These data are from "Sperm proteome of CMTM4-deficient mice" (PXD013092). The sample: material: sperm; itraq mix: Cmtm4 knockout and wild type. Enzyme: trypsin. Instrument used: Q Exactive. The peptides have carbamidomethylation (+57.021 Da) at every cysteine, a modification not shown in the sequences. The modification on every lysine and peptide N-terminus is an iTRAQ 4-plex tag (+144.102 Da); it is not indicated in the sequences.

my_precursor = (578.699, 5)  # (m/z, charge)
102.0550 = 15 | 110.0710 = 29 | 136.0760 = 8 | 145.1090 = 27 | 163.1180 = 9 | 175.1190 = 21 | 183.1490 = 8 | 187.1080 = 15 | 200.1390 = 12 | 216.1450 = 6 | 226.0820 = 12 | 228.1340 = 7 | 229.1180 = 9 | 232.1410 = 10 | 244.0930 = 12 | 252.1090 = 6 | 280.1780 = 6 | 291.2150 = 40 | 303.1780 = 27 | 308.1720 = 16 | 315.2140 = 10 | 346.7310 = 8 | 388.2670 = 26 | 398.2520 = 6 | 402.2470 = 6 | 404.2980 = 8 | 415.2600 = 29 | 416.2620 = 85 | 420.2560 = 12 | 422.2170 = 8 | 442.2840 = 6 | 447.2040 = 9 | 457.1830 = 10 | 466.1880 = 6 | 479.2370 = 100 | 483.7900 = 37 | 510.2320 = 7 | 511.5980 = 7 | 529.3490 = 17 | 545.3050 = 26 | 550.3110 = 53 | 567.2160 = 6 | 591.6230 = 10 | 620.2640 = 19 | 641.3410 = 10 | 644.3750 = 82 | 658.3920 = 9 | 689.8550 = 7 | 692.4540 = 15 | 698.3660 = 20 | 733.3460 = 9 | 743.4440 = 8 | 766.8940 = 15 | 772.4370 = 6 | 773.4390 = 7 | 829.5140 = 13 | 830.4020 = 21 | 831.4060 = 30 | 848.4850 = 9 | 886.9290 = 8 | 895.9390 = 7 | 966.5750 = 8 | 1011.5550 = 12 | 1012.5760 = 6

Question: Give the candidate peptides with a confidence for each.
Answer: SALIDVENIEEHNAEDHHKEK - 0.99

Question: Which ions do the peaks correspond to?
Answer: y1+ +K 291.2150 | y2+ +E 420.2560 | y3+ +K 692.4540 | y3++ 346.7310 | y4+ +H 829.5140 | y4++ 415.2600 | y5+ +H 966.5750 | y5++ 483.7900 | y8++ +AED 641.3410 | y9++ +N 698.3660 | y10++ +H 766.8940 | y10+++ 511.5980 | y11++ +E 831.4060 | y12++ +E 895.9390 | b1+ +S 232.1410 | b2+ +A 303.1780 | b3+ +L 416.2620 | b4+ +I 529.3490 | b5+ +D 644.3750 | b6+ +V 743.4440 | b18+++ 733.3460 | y2-H2O+ 402.2470 | y9-NH3++ 689.8550 | y12-H2O++ 886.9290 | b3-H2O+ 398.2520 | a3+ 388.2670 | int(NI-CO) 200.1390 | int(EN-H2O) 226.0820 | int(NI) 228.1340 | int(ID) 229.1180 | int(EN) 244.0930 | int(HN) 252.1090 | imm E 102.0550 | imm H 110.0710 | cleaved tag 145.1090

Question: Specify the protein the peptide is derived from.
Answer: Disintegrin and metalloproteinase domain-containing protein 7 (Adam7, O35227), residues 179 to 199.